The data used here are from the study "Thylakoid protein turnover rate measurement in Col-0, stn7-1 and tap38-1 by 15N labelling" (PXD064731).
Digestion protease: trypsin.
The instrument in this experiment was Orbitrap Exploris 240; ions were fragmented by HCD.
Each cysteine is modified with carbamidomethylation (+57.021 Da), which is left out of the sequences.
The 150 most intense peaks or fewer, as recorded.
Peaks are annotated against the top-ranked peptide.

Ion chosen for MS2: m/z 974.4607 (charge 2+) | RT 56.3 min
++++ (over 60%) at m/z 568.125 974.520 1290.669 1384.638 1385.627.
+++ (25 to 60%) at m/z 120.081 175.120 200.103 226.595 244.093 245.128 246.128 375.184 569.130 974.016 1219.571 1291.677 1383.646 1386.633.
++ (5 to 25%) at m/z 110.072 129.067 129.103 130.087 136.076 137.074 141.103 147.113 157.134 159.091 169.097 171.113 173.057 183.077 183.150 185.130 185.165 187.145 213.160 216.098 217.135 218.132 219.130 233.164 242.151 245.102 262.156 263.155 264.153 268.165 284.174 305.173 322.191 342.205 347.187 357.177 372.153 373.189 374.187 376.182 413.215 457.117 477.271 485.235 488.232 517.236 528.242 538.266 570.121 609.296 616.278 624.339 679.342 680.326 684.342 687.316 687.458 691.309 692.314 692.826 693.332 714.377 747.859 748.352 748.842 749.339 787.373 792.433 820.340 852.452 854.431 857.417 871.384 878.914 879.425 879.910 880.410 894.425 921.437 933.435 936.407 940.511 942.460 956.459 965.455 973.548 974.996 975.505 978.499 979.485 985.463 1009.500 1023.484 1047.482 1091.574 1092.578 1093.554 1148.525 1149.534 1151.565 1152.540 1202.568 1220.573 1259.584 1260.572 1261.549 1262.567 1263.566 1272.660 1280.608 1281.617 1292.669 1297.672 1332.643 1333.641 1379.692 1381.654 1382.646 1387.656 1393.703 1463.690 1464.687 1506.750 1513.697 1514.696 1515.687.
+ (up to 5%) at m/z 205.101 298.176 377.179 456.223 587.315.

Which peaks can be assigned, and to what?
b3 (244.093), y10 (1219.571), y11 (1332.643), Imm-Y (136.076), y9 (1148.525), y1-H2O (129.103), int. GAL (242.151), b4 (357.177), y12 (1463.690), y10 13C (1220.573), y8 (1047.482), y11 13C (1333.641), y9 13C (1149.534), y6 (820.340), Imm-H (110.072), b6 (616.278), b2 (173.057), y5 (691.309), int. LQM (373.189), y1-NH3 (130.087), y15-H2O²⁺ (879.425), y15-NH3²⁺ (879.910), y1 (147.113), a3 (216.098), y2 (284.174), y12 13C (1464.687), y5 13C (692.314), b5 (485.235), y15-NH3²⁺ 13C (880.410), precursor-H2O²⁺ (965.455), y3 (413.215), y4 (528.242), y7 (933.435), y13-H2O²⁺ (787.373)

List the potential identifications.
DGALQMLATNIEYDEHK
How sure: 99%
Competing matches: n/a